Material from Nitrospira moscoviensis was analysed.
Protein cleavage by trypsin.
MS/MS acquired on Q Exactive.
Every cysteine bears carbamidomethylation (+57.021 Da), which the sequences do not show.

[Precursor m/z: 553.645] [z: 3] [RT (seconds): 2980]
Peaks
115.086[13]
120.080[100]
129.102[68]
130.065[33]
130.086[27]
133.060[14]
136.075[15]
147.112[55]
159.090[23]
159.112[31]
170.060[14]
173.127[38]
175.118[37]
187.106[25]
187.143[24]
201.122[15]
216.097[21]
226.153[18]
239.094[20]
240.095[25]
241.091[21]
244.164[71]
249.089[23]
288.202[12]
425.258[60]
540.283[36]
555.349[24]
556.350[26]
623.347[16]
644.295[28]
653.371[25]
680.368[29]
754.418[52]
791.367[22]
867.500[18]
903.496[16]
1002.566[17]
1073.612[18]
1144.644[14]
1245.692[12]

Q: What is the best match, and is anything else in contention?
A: VSINTAAVQRPEFVK
Certainty: 99%

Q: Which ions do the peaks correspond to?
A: imm F = 120.080, y1-H2O = 129.102, y1-NH3 = 130.086, y1 = 147.112, a2 = 159.112, b2 = 187.106, y11²⁺ = 623.347, y12²⁺ = 680.368, y7 = 903.496, y8 = 1002.566, y9 = 1073.612, y10 = 1144.644, y11 = 1245.692

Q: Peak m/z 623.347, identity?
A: That peak, m/z 623.347, is y11²⁺: the last 11 residues (TAAVQRPEFVK), charge 2+.